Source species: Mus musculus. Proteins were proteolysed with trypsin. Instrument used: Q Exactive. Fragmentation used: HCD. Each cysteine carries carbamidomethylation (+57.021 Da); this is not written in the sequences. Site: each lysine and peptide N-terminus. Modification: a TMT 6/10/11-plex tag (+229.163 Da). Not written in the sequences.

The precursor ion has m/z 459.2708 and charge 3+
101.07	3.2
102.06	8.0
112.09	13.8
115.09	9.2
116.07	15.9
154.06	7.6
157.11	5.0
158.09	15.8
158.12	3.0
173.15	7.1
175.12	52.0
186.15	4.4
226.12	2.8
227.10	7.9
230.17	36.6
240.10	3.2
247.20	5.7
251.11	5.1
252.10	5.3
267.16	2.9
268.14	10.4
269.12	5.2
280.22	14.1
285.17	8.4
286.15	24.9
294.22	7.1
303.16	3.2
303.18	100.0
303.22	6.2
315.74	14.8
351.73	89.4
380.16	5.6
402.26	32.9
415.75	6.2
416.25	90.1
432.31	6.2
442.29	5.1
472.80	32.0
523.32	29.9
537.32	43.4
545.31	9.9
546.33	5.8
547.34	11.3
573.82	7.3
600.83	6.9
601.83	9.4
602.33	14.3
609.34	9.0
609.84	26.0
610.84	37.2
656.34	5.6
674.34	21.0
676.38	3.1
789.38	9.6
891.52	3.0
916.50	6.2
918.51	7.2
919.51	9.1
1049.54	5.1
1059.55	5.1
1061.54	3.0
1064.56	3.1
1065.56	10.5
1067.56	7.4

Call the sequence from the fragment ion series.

The precursor m/z of 459.2708 at charge 3+ translates to a neutral mass of 1374.791 Da.

The y series is read from the C-terminus and starts from water plus a proton (19.018):
y1 175.12: +156.10 = R
y2 303.18: +128.06 = Q
y4 545.31: +242.13 = perhaps E + L/I (order unknown)
y5 674.34: +129.03 = E
y6 789.38: +115.04 = D
The whole peptide (MH+) lies 586.42 above the last y ion, matching K(+229.16) with the terminal +229.16

Reading, N- to C-terminus: KDE(242.13 Da)QR (unresolved stretches are given as masses).

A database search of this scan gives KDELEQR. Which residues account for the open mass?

- LE: calculated 242.127, observed 242.13
The whole peptide comes to 1374.787 Da, against 1374.791 measured.

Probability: 99%
Peak annotations: 175.12 y(1)+; 303.18 y(2)+; 545.31 y(4)+; 674.34 y(5)+; 789.38 y(6)+; 294.22 b(1)++; 351.73 b(2)++; 416.25 b(3)++; 472.80 b(4)++; 537.32 b(5)++; 157.11 y(1)-H2O+; 158.09 y(1)-NH3+; 285.17 y(2)-H2O+; 286.15 y(2)-NH3+; 656.34 y(5)-H2O+; 101.07 imm Q; 102.06 imm E; 112.09 imm R-NH3; 230.17 whole tag